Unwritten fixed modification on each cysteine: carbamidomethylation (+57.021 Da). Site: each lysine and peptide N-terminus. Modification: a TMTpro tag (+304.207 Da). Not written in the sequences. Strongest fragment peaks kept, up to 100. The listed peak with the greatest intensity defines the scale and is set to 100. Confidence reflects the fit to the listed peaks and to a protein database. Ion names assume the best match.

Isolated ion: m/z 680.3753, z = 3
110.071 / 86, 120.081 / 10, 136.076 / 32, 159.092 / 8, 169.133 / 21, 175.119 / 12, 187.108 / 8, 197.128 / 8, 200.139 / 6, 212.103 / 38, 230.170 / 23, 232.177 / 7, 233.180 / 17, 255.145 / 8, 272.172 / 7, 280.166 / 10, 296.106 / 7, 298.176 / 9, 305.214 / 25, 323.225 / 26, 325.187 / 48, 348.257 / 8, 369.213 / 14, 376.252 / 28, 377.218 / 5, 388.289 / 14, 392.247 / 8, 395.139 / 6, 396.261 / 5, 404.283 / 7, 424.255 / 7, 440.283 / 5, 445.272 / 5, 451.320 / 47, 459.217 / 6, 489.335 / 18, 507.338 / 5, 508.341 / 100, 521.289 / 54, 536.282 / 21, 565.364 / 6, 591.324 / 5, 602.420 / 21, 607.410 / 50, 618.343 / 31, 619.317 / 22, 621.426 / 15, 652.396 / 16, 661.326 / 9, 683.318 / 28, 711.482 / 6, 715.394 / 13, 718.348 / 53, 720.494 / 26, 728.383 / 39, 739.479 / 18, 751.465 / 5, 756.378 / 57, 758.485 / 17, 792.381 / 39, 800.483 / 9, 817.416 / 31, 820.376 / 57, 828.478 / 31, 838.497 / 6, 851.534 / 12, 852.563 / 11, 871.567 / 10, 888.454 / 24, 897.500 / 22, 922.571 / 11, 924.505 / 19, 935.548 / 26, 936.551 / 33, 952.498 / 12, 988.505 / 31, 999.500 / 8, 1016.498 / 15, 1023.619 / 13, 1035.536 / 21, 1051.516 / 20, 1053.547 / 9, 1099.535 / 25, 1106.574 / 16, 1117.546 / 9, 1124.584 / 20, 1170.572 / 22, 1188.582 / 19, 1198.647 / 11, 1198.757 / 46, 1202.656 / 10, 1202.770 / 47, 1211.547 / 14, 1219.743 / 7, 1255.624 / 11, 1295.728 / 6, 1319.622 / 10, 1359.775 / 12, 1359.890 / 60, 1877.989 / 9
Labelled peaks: immonium H 110.071, int PVT-H2O 280.166, int PVT 298.176, cleaved tag 305.214, a1 348.257, int PVTA 369.213, b1 376.252, y1 451.320, b5²⁺ 459.217, y2 508.341, b2 536.282, y3 607.410, b3-CH4SO 619.317, b3 683.318, y4 720.494, b4-CH4SO 756.378, a4 792.381, b4 820.376, y5 851.534, y6 922.571, b6-CH4SO 952.498, a6 988.505, b6 1016.498, y7 1023.619, b7-CH4SO 1053.547, b7-H2O 1099.535, b7 1117.546, b8-CH4SO 1124.584, b8-H2O 1170.572, b8 1188.582, y9 1219.743, b9-CH4SO 1255.624, b9 1319.622
Likeliest peptide: ACM(ox)HPVTAMLVGK (99%)
Molecular formula: C76[13C]14H153N19[15N]4O23S3; Mass error: +0.9 ppm; Cleavages seen: 12 of 12; Source protein: Leukotriene A-4 hydrolase (Lta4h, P30349); Taxon: Rattus norvegicus; Precursor neutral mass: 2038.104 Da; Order not fixed by the main ion series: none

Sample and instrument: Source organism: Rattus norvegicus. Sample conditions: material: hippocampus; time: aged (70 weeks old at start); tmt mix: ethanol gavage and water gavage rats; fraction: 21. Digestion protease: trypsin. Acquisition was done on Q Exactive HF.